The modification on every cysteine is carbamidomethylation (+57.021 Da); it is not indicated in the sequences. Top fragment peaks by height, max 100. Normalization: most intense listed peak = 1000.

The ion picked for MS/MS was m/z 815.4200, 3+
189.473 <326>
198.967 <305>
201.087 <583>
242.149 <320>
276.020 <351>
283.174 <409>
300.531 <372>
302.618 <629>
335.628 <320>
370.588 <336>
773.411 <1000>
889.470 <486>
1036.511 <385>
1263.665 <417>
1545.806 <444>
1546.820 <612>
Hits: {"EAIQDGWVPGKNLFDVTEAVQK": "60%"}
Neutral mass: 2443.238 Da
Explained peaks: 201.087 = b2 | 242.149 = internal-IQ | 283.174 = internal-PGK | 773.411 = y14^2+ | 889.470 = y8 | 1036.511 = y9 | 1263.665 = y11 | 1545.806 = y14 | 1546.820 = y14 iso1

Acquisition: Sampled organism(s): Aspergillus brasiliensis CBS 101740. Digestion enzyme: trypsin. Measured on Q Exactive HF.